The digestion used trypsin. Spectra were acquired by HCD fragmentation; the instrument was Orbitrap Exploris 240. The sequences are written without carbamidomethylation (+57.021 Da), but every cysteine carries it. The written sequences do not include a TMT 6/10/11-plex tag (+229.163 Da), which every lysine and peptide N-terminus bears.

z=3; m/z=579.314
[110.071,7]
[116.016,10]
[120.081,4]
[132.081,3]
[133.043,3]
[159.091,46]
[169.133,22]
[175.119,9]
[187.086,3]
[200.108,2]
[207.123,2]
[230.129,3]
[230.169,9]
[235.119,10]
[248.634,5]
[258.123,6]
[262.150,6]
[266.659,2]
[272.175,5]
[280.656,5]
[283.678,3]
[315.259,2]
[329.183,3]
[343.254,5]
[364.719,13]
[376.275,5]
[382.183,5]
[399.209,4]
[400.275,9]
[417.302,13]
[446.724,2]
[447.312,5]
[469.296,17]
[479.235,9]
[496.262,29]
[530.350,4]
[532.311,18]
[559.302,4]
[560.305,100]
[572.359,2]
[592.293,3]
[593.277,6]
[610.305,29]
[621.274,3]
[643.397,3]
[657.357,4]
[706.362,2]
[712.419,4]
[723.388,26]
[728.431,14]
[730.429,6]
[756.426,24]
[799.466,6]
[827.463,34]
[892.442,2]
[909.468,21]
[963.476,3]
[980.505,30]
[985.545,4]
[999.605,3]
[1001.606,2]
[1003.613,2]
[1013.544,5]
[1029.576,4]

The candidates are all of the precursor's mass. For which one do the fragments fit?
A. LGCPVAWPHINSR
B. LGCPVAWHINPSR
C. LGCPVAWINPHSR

It's C: LGCPVAWINPHSR. Matching the b and y ions to the spectrum gives 12 for A, 12 for B and 17 for C.

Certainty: very strong
Fragment ions: 110.071: imm. H, 133.043: imm. C(cam), 159.091: imm. W, 175.119: y1, 200.108: y3(2+), 207.123: internal PH-28, 230.129: internal AW-28, 230.169: cleaved tag, 235.119: internal PH, 248.634: y4(2+), 258.123: internal AW, 262.150: y2, 315.259: a1, 343.254: b1, 382.183: y3-17, 399.209: y3, 400.275: b2, 446.724: y7-17(2+), 479.235: y4-17, 496.262: y4, 532.311: a3, 560.305: b3, 592.293: y5-18, 593.277: y5-17, 610.305: y5, 657.357: b4, 706.362: y6-17, 723.388: y6, 728.431: a5, 756.426: b5, 799.466: a6, 827.463: b6, 892.442: y7-17, 909.468: y7, 963.476: y8-17, 980.505: y8, 985.545: a7, 1013.544: b7